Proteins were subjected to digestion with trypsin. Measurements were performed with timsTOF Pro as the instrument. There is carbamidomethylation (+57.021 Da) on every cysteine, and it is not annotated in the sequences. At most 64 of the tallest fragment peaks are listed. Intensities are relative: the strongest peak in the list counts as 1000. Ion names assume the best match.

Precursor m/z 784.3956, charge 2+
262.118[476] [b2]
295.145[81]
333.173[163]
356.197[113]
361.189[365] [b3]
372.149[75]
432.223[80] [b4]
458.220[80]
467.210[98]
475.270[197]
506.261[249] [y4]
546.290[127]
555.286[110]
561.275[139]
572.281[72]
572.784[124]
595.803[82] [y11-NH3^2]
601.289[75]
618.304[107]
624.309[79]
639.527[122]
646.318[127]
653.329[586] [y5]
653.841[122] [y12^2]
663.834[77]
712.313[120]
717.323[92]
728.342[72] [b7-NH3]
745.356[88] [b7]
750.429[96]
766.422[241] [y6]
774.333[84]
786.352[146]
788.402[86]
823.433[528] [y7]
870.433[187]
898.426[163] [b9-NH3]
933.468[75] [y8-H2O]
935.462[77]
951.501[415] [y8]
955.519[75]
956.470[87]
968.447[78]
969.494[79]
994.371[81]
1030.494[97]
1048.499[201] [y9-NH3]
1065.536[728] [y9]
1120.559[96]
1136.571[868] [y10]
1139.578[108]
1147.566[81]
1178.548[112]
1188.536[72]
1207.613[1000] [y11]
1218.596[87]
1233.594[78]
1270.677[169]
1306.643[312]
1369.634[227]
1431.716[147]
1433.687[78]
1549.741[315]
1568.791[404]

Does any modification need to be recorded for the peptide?
No, none to report.

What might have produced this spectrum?
FNVAANQGLFDLMK
Assignment confidence: secure
Not ruled out: none close

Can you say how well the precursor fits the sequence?
Compared with the calculated m/z (784.4005), the error amounts to -6.2 ppm.

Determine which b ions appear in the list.
b2, b3, b4 and b7.